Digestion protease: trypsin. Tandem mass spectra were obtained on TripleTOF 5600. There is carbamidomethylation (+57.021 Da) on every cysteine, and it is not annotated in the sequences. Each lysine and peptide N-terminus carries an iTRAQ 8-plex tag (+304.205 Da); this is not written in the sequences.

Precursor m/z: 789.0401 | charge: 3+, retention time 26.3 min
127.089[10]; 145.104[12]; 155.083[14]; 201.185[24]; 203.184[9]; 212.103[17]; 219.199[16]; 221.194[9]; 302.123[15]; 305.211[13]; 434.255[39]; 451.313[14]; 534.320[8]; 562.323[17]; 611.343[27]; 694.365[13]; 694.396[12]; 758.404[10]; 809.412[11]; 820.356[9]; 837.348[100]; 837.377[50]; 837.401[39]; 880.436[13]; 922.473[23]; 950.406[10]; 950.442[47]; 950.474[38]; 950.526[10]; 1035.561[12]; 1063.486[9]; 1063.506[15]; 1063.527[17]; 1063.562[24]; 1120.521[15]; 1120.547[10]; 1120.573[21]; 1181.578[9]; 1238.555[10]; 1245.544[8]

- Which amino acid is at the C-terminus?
  The residue is lysine (K).

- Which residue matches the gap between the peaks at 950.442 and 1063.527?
  Here the gap is 113.085, a match for leucine or isoleucine (L/I) with its residue mass of 113.084.

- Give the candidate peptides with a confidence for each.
  EQCDLLGPGM[Oxidation]ADM[Oxidation]CK
ID confidence: 0.98

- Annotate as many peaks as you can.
  451.31 y1; 611.34 y2; 1245.54 y8; 434.26 b1; 562.32 b2; 837.38 b4; 950.44 b5; 1063.53 b6; 1120.57 b7; 880.44 y5-CH4SO; 820.36 b4-NH3; 534.32 a2; 212.10 int GPG; 305.21 whole tag

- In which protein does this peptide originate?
  Prosaposin (PSAP, A0ABI7YHN0), residues 275 to 289.

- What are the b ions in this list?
  b1, b2, b4, b5, b6 and b7.

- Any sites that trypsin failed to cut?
  Zero missed sites.

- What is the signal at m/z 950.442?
  Identity of m/z 950.442: b5 - the first 5 residues (EQCDL), charge 1+.